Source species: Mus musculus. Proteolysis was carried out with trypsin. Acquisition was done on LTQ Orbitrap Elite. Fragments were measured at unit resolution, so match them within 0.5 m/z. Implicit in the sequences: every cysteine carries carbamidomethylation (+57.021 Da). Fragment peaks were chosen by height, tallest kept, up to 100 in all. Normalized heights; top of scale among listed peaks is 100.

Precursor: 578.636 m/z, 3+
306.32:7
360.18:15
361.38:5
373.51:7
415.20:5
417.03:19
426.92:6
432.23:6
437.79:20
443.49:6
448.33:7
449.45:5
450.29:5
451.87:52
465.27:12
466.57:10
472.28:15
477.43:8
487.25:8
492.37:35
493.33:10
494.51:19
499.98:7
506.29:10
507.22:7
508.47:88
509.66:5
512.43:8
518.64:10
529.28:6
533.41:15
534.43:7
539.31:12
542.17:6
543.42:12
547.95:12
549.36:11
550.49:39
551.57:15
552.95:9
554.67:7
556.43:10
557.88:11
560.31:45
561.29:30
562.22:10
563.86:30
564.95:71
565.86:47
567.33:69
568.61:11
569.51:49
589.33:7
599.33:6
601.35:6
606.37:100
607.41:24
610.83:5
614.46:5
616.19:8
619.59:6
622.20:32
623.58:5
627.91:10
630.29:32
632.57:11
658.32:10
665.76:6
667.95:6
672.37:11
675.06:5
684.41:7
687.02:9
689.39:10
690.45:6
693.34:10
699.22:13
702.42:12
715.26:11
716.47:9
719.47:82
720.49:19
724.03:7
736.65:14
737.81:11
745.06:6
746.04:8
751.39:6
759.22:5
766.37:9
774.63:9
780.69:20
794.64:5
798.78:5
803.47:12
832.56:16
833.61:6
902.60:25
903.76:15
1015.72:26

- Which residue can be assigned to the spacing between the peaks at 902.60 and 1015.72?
  Gap of 113.12 observed, consistent with residue mass 113.08 for leucine or isoleucine (L/I).

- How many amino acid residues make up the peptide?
  13 residues.

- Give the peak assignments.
  306.32 = y2 +MR; 492.37 = y3 +W; 606.37 = y4 +N; 719.47 = y5 +L; 832.56 = y6 +I; 417.03 = y6(2+); 466.57 = y7(2+) +V; 774.63 = y12(2+); 506.29 = b3 +WYR; 803.47 = b6 +APE; 902.60 = b7 +V; 451.87 = b7(2+); 1015.72 = b8 +I; 508.47 = b8(2+); 564.95 = b9(2+) +L; 622.20 = b10(2+) +N; 715.26 = b11(2+) +W; 780.69 = b12(2+) +M; 589.33 = y4-NH3; 702.42 = y5-NH3; 549.36 = a4; 493.33 = y3 M+1; 607.41 = y4 M+1; 720.49 = y5 M+1; 833.61 = y6 M+1; 903.76 = b7 M+1

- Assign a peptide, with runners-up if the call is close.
  WYRAPEVILNWMR [very high, 99%]